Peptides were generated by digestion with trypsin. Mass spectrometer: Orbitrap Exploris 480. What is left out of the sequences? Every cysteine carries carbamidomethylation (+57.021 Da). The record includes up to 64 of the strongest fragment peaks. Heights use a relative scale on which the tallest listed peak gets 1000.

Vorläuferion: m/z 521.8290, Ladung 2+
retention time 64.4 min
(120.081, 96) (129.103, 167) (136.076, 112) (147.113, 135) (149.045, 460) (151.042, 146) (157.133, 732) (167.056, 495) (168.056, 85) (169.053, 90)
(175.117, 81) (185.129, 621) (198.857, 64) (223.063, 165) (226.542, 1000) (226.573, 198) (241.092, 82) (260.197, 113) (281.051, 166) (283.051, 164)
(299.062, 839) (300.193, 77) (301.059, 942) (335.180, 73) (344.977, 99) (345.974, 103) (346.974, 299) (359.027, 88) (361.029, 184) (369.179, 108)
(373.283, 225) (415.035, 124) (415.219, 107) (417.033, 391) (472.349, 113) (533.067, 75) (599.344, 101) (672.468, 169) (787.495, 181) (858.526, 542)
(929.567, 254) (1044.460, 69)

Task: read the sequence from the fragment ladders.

The neutral mass is 1041.643 Da for the 2+ precursor at m/z 521.8290.

y series, read from the C-terminus, starting from water plus a proton (19.018):
y1 147.113: +128.095 = K
y2 260.197: +113.084 = L/I
y3 373.283: +113.086 = L/I
y4 472.349: +99.066 = V
y6 672.468: +200.119 = a gap that fits L/I + S, or T + V (order open)
y7 787.495: +115.027 = D
y8 858.526: +71.031 = A
y9 929.567: +71.041 = A
Spacing between the final y ion and MH+: 113.08 = L/I

Result: LAAD[200.119]VLLK, incomplete where a mass is shown. L is written for L/I.

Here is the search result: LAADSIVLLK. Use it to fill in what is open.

SI weighs 200.116, for the gap of 200.119.
Peptide mass: 1041.643 Da (calculated).

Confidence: near certain
Fragment assignments: {"y(1)-H2O": 129.103, "y(1)": 147.113, "a(2)": 157.133, "b(2)": 185.129, "y(2)": 260.197, "internal-SIV": 300.193, "y(3)": 373.283, "internal-DSIV": 415.219, "y(4)": 472.349, "y(6)": 672.468, "y(7)": 787.495, "y(8)": 858.526, "y(9)": 929.567}